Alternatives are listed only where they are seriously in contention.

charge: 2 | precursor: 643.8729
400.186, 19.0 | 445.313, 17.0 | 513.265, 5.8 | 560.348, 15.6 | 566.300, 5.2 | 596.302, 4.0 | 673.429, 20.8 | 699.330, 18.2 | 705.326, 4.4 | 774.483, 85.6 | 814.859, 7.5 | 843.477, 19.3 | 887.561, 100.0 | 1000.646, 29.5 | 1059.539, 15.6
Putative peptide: NGDIITIDIGKK, very high
Mods: none
Elemental formula: C56H99N15O19
Precursor mass error: +5.5 ppm
Share of listed intensity explained: 81%
Residues the ladder does not order: N1-D3, I9-K12
Annotated peaks: 445.313 y4; 560.348 y5; 673.429 y6; 774.483 y7; 887.561 y8; 1000.646 y9; 400.186 b4; 513.265 b5; 596.302 b6-H2O

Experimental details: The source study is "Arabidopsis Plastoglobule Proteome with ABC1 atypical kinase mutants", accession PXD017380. Sample organism: Arabidopsis thaliana. Sample details: strain: Col-0; time: 2.5 weeks growth; medium: soil, 16 hour photoperiod. Enzyme: trypsin. MS used: Q Exactive.